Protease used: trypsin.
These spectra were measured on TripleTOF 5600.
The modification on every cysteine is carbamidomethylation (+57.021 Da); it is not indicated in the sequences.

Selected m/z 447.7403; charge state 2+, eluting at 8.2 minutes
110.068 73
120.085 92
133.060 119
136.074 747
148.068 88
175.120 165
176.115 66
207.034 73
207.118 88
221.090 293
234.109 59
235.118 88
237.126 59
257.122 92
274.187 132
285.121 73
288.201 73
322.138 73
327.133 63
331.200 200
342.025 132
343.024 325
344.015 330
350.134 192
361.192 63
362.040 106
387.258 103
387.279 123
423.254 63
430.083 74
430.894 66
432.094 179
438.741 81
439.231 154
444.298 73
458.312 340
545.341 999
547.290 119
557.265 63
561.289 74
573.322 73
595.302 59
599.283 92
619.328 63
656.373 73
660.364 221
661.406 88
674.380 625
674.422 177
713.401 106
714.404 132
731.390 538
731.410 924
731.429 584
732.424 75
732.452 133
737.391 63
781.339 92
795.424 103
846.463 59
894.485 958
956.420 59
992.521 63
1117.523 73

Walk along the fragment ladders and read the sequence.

Neutral precursor mass: 893.466 Da, from m/z 447.7403 at charge 2+.

Here is the y series, read from the C-terminus and starting from water plus a proton (19.018):
y1 175.120: +156.102 = R
y2 274.187: +99.067 = V
y3 387.279: +113.092 = L/I
y4 458.312: +71.033 = A
y5 545.341: +87.029 = S
y6 674.380: +129.039 = E
y7 731.410: +57.030 = G
Last y ion to MH+: 163.06 = Y

Starting from a proton (1.007), the b series reads from the N-terminus:
b2 221.090: +220.083 = a gap that could be G + Y
b3 350.134: +129.044 = E

The peptide comes out as YGESAIVR, calculated mass 893.461 Da. Note that the steps do not separate L from I.

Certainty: firm
What each peak is:
  175.120 y1
  274.187 y2
  387.279 y3
  458.312 y4
  545.341 y5
  674.380 y6
  731.410 y7
  221.090 b2
  350.134 b3
  656.373 y6-18
  713.401 y7-18
  322.138 a3
  438.741 precursor-18^2+
  439.231 precursor-17^2+
  136.074 imm(Y)